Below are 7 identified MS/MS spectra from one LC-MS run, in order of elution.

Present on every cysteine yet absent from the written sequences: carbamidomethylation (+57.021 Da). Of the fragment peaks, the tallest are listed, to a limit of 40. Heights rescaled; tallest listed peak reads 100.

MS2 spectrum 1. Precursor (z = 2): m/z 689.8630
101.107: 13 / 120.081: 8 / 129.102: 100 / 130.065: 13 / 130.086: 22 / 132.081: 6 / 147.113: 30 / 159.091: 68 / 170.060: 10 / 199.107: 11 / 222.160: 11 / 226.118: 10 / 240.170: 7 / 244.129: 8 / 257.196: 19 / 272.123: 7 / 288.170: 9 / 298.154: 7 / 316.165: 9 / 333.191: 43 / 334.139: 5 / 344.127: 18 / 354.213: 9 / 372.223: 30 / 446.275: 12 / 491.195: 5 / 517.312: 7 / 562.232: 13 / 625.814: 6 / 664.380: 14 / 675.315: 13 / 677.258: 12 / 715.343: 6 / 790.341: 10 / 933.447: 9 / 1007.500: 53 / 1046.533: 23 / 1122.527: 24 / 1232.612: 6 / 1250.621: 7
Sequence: KKDPMDFALWK (confidence 0.99)
Molecular formula: C65H99N15O16S
Protein match: Cysteine--tRNA ligase (cysS, A3DH43)
Observed mass: 1377.711 Da
Matched peaks:
101.107: 13 <a1> / 120.081: 8 <immonium F> / 129.102: 100 <y1-H2O> / 130.065: 13 <none> / 130.086: 22 <y1-NH3> / 132.081: 6 <none> / 147.113: 30 <y1> / 159.091: 68 <immonium W> / 170.060: 10 <none> / 199.107: 11 <none> / 222.160: 11 <none> / 226.118: 10 <none> / 240.170: 7 <b2-NH3> / 244.129: 8 <int. KD> / 257.196: 19 <b2> / 272.123: 7 <none> / 288.170: 9 <none> / 298.154: 7 <none> / 316.165: 9 <y2-NH3> / 333.191: 43 <y2> / 334.139: 5 <int. DFA> / 344.127: 18 <int. DPM> / 354.213: 9 <b3-H2O> / 372.223: 30 <b3> / 446.275: 12 <y3> / 491.195: 5 <int. PMDF> / 517.312: 7 <y4> / 562.232: 13 <int. PMDFA> / 625.814: 6 <y10^2> / 664.380: 14 <y5> / 675.315: 13 <int. PMDFAL> / 677.258: 12 <none> / 715.343: 6 <b6> / 790.341: 10 <none> / 933.447: 9 <b8> / 1007.500: 53 <y8> / 1046.533: 23 <b9> / 1122.527: 24 <y9> / 1232.612: 6 <b10> / 1250.621: 7 <y10>

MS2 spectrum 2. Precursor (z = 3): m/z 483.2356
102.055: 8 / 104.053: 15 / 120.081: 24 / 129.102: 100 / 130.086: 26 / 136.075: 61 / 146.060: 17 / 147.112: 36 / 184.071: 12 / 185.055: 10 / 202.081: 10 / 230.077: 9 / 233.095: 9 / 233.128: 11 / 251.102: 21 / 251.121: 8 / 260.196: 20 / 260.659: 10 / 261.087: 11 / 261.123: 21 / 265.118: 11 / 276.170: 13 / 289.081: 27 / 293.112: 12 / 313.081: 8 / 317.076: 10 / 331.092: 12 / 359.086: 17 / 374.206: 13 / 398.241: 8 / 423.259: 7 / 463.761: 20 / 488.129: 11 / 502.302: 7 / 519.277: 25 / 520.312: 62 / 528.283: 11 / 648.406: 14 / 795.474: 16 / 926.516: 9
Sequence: NDYEMFKPYLK (confidence 0.99)
Molecular formula: C68H98N14O19S
Protein match: Metal-dependent carboxypeptidase (ctaQ, B5Y9R3)
Observed mass: 1446.685 Da
Matched peaks:
102.055: 8 <immonium E> / 104.053: 15 <immonium M> / 120.081: 24 <immonium F> / 129.102: 100 <y1-H2O> / 130.086: 26 <y1-NH3> / 136.075: 61 <immonium Y> / 146.060: 17 <none> / 147.112: 36 <y1> / 184.071: 12 <none> / 185.055: 10 <none> / 202.081: 10 <a2> / 230.077: 9 <b2> / 233.095: 9 <none> / 233.128: 11 <int. PY-CO> / 251.102: 21 <none> / 251.121: 8 <none> / 260.196: 20 <y2> / 260.659: 10 <y4^2> / 261.087: 11 <none> / 261.123: 21 <int. PY> / 265.118: 11 <int. YE-CO> / 276.170: 13 <int. FK> / 289.081: 27 <none> / 293.112: 12 <int. YE> / 313.081: 8 <none> / 317.076: 10 <none> / 331.092: 12 <none> / 359.086: 17 <none> / 374.206: 13 <int. PYL> / 398.241: 8 <y6^2> / 423.259: 7 <y3> / 463.761: 20 <y7^2> / 488.129: 11 <none> / 502.302: 7 <y4-H2O> / 519.277: 25 <y8-H2O^2> / 520.312: 62 <y4> / 528.283: 11 <y8^2> / 648.406: 14 <y5> / 795.474: 16 <y6> / 926.516: 9 <y7>

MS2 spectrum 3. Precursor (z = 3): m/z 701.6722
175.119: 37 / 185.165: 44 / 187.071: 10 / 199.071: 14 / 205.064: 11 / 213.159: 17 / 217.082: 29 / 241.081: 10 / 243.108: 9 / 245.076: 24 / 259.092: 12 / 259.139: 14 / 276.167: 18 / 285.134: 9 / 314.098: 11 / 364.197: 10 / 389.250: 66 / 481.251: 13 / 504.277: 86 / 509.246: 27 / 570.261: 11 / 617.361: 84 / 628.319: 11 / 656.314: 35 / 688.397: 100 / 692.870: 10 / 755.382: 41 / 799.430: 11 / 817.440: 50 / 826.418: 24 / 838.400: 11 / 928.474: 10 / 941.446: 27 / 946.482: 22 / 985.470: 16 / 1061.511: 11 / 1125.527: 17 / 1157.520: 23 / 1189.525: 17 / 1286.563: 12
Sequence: SGNIHFVADTDEEAIDLTR (confidence 0.99)
Molecular formula: C89H139N25O34
Protein match: Methylmalonyl-CoA carboxyltransferase 12S subunit (Transcarboxylase 12S subunit) (COPRO5265_0910, B5Y8Z4)
Observed mass: 2101.995 Da
Matched peaks:
175.119: 37 <y1> / 185.165: 44 <none> / 187.071: 10 <int. AD> / 199.071: 14 <int. DT-H2O> / 205.064: 11 <none> / 213.159: 17 <none> / 217.082: 29 <int. DT> / 241.081: 10 <int. EE-H2O> / 243.108: 9 <none> / 245.076: 24 <int. DE> / 259.092: 12 <int. EE> / 259.139: 14 <y2-NH3> / 276.167: 18 <y2> / 285.134: 9 <int. HF> / 314.098: 11 <none> / 364.197: 10 <none> / 389.250: 66 <y3> / 481.251: 13 <a5> / 504.277: 86 <y4> / 509.246: 27 <b5> / 570.261: 11 <b11-H2O^2> / 617.361: 84 <y5> / 628.319: 11 <a6> / 656.314: 35 <b6> / 688.397: 100 <y6> / 692.870: 10 <none> / 755.382: 41 <b7> / 799.430: 11 <y7-H2O> / 817.440: 50 <y7> / 826.418: 24 <b8> / 838.400: 11 <none> / 928.474: 10 <y8-H2O> / 941.446: 27 <b9> / 946.482: 22 <y8> / 985.470: 16 <none> / 1061.511: 11 <y9> / 1125.527: 17 <none> / 1157.520: 23 <b11> / 1189.525: 17 <none> / 1286.563: 12 <b12>

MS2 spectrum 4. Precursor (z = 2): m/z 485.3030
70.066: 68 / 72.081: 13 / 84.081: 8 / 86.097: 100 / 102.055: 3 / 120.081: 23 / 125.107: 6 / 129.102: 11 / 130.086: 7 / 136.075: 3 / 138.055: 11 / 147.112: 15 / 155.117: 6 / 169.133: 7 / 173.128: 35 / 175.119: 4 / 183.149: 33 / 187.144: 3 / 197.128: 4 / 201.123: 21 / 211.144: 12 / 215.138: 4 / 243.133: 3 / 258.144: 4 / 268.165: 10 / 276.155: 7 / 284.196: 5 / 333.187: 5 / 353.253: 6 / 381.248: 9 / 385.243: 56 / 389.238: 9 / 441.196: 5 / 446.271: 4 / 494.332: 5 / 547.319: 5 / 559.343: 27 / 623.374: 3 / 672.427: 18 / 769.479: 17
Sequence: LPSLGLELK (confidence 0.90) / LPSLGLLEK (confidence 0.10)
The peaks leave doubt about the order of one residue pair.
Molecular formula: C45H80N10O13
Protein match: HesA/MoeB/ThiF family protein (DNK57_03380, A0A842YQA4)
Observed mass: 968.591 Da
Matched peaks, assuming the first:
70.066: 68 <immonium P> / 72.081: 13 <none> / 84.081: 8 <immonium K-NH3> / 86.097: 100 <immonium L/I> / 102.055: 3 <immonium E> / 120.081: 23 <none> / 125.107: 6 <none> / 129.102: 11 <y1-H2O> / 130.086: 7 <y1-NH3> / 136.075: 3 <none> / 138.055: 11 <none> / 147.112: 15 <y1> / 155.117: 6 <none> / 169.133: 7 <none> / 173.128: 35 <int. SL-CO> / 175.119: 4 <none> / 183.149: 33 <a2> / 187.144: 3 <none> / 197.128: 4 <none> / 201.123: 21 <int. SL> / 211.144: 12 <b2> / 215.138: 4 <int. LE-CO> / 243.133: 3 <int. LE> / 258.144: 4 <int. SLG> / 268.165: 10 <none> / 276.155: 7 <none> / 284.196: 5 <int. LGL> / 333.187: 5 <none> / 353.253: 6 <none> / 381.248: 9 <none> / 385.243: 56 <none> / 389.238: 9 <y3> / 441.196: 5 <none> / 446.271: 4 <none> / 494.332: 5 <none> / 547.319: 5 <none> / 559.343: 27 <y5> / 623.374: 3 <none> / 672.427: 18 <y6> / 769.479: 17 <none>

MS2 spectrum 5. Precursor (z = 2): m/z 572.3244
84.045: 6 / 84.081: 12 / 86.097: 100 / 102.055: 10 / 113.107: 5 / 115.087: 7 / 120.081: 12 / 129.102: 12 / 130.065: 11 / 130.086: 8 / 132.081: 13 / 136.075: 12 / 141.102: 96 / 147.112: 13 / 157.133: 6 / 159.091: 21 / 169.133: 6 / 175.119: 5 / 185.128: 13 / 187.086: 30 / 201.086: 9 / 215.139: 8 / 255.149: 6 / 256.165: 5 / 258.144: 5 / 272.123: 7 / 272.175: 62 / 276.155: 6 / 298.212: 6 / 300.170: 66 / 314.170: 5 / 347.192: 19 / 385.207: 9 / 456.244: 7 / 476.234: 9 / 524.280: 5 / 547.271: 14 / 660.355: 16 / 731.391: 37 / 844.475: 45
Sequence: LWIALAEAEK (confidence 0.99)
Molecular formula: C54H86N12O15
Protein match: Adenylosuccinate lyase (Cthe_0741, A3DDE7)
Observed mass: 1142.634 Da
Matched peaks:
84.045: 6 <immonium E-H2O> / 84.081: 12 <immonium K-NH3> / 86.097: 100 <immonium L/I> / 102.055: 10 <immonium E> / 113.107: 5 <none> / 115.087: 7 <none> / 120.081: 12 <none> / 129.102: 12 <y1-H2O> / 130.065: 11 <none> / 130.086: 8 <y1-NH3> / 132.081: 13 <none> / 136.075: 12 <none> / 141.102: 96 <none> / 147.112: 13 <y1> / 157.133: 6 <int. IA-CO> / 159.091: 21 <immonium W> / 169.133: 6 <none> / 175.119: 5 <none> / 185.128: 13 <int. IA> / 187.086: 30 <none> / 201.086: 9 <int. AE> / 215.139: 8 <none> / 255.149: 6 <none> / 256.165: 5 <int. ALA> / 258.144: 5 <y2-H2O> / 272.123: 7 <int. AEA> / 272.175: 62 <a2> / 276.155: 6 <y2> / 298.212: 6 <int. IAL> / 300.170: 66 <b2> / 314.170: 5 <int. LAE> / 347.192: 19 <y3> / 385.207: 9 <int. ALAE> / 456.244: 7 <none> / 476.234: 9 <y4> / 524.280: 5 <none> / 547.271: 14 <y5> / 660.355: 16 <y6> / 731.391: 37 <y7> / 844.475: 45 <y8>

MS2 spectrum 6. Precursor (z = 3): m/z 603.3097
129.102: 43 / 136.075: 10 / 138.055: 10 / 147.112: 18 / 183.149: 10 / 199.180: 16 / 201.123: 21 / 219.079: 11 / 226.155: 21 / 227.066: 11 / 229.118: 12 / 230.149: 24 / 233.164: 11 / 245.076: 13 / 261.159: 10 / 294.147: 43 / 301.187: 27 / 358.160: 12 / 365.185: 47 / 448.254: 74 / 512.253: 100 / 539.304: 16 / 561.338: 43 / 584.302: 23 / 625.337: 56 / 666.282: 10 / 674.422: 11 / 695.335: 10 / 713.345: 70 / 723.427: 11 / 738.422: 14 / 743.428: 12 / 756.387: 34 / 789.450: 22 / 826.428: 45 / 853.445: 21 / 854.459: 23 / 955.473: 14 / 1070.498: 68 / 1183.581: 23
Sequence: KPTQEELEDLIFAM[Oxidation]K (confidence 0.99)
Molecular formula: C80H130N18O27S
Protein match: Bifunctional purine biosynthesis protein PurH (purH, A3DEU9)
Observed mass: 1806.907 Da
Matched peaks:
129.102: 43 <y1-H2O> / 136.075: 10 <none> / 138.055: 10 <none> / 147.112: 18 <y1> / 183.149: 10 <none> / 199.180: 16 <none> / 201.123: 21 <int. DL-CO> / 219.079: 11 <int. AM[Oxidation]> / 226.155: 21 <b2> / 227.066: 11 <int. ED-H2O> / 229.118: 12 <int. DL> / 230.149: 24 <y2-CH4SO> / 233.164: 11 <int. IF-CO> / 245.076: 13 <int. ED> / 261.159: 10 <int. IF> / 294.147: 43 <y2> / 301.187: 27 <y3-CH4SO> / 358.160: 12 <int. LED> / 365.185: 47 <y3> / 448.254: 74 <y4-CH4SO> / 512.253: 100 <y4> / 539.304: 16 <none> / 561.338: 43 <y5-CH4SO> / 584.302: 23 <b5> / 625.337: 56 <y5> / 666.282: 10 <none> / 674.422: 11 <y6-CH4SO> / 695.335: 10 <b6-H2O> / 713.345: 70 <b6> / 723.427: 11 <none> / 738.422: 14 <y6> / 743.428: 12 <none> / 756.387: 34 <none> / 789.450: 22 <y7-CH4SO> / 826.428: 45 <b7> / 853.445: 21 <y7> / 854.459: 23 <none> / 955.473: 14 <b8> / 1070.498: 68 <b9> / 1183.581: 23 <b10>

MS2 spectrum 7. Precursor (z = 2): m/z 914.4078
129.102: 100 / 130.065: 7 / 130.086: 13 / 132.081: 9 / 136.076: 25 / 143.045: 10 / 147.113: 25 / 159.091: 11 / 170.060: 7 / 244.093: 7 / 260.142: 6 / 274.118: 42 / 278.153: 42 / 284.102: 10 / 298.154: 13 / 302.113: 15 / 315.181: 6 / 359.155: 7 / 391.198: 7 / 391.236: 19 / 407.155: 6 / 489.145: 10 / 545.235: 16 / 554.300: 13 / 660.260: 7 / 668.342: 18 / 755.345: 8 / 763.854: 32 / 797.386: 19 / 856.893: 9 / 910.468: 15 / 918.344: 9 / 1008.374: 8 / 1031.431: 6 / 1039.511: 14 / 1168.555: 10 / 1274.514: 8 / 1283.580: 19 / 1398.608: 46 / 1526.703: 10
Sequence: DWKDDEEIENYLMK (confidence 0.99)
Molecular formula: C80H118N18O29S
Protein match: Citrate synthase (Cthe_3027, A3DJU4)
Observed mass: 1826.801 Da
Matched peaks:
129.102: 100 <y1-H2O> / 130.065: 7 <none> / 130.086: 13 <y1-NH3> / 132.081: 9 <none> / 136.076: 25 <immonium Y> / 143.045: 10 <none> / 147.113: 25 <y1> / 159.091: 11 <immonium W> / 170.060: 7 <none> / 244.093: 7 <int. EN> / 260.142: 6 <y2-H2O> / 274.118: 42 <a2> / 278.153: 42 <y2> / 284.102: 10 <b2-H2O> / 298.154: 13 <none> / 302.113: 15 <b2> / 315.181: 6 <int. WK> / 359.155: 7 <int. KDD> / 391.198: 7 <int. NYL> / 391.236: 19 <y3> / 407.155: 6 <int. ENY> / 489.145: 10 <int. DDEE> / 545.235: 16 <b4> / 554.300: 13 <y4> / 660.260: 7 <b5> / 668.342: 18 <y5> / 755.345: 8 <y12-NH3^2> / 763.854: 32 <y12^2> / 797.386: 19 <y6> / 856.893: 9 <y13^2> / 910.468: 15 <y7> / 918.344: 9 <b7> / 1008.374: 8 <none> / 1031.431: 6 <b8> / 1039.511: 14 <y8> / 1168.555: 10 <y9> / 1274.514: 8 <b10> / 1283.580: 19 <y10> / 1398.608: 46 <y11> / 1526.703: 10 <y12>

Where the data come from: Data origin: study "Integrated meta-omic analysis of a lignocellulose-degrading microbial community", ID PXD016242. The sample: organism: SEM1b microbial consortium (Ruminiclostridium thermocellum, Coprothermobacter proteolyticus, Methanothermobacter thermautotrophicus and others); material: cells from culture; medium: spruce cellulose medium; time: 18 h. Digestion was done with trypsin. The fragmentation method was HCD, and the measurements were made on Q Exactive.